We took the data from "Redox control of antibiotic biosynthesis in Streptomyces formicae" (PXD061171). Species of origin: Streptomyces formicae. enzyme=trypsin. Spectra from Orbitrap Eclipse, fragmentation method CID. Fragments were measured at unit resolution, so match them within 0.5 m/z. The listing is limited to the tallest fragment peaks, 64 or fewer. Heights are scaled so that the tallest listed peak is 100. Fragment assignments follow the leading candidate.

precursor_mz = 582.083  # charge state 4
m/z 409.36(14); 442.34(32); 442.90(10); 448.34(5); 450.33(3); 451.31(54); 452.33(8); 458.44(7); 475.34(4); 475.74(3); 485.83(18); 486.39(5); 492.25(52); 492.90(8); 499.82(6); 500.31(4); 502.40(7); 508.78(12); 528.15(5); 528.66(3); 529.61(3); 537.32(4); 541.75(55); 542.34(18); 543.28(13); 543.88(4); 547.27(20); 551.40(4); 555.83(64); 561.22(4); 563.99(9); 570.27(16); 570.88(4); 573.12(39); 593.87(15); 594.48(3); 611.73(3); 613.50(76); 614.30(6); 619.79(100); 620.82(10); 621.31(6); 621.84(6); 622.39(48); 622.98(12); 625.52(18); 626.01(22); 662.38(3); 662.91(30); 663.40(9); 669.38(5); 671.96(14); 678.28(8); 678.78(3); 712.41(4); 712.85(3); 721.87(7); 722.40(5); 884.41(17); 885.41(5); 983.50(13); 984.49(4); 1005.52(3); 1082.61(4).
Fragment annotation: y1 +K[TMTpro] 451.31, y3(2+) +SK[TMTpro] 485.83, y5(2+) +TD 593.87, y6(2+) +G 622.39, y7(2+) +V 671.96, b5 884.41, b6 +V 983.50, b6(2+) 492.25, b7 +V 1082.61, b7(2+) 541.75, b8(2+) +G 570.27, y7-H2O(2+) 662.91, b2-H2O 551.40, y1 13C 452.33, b5 13C 885.41, b6 13C 984.49
Match: [TMTpro]-TYDAEVVGTDSK[TMTpro]K[TMTpro], confident, 99%
Mods: a TMTpro tag on the N-terminus, a TMTpro tag on K12 and a TMTpro tag on K13
Formula: C84[13C]21H172N18[15N]6O33
Calculated monoisotopic mass: 2324.3045 Da
From protein: Putative protease (KY5_3795, A0A291QBH1)
Position in protein: 160-172
Neutral mass: 2324.303 Da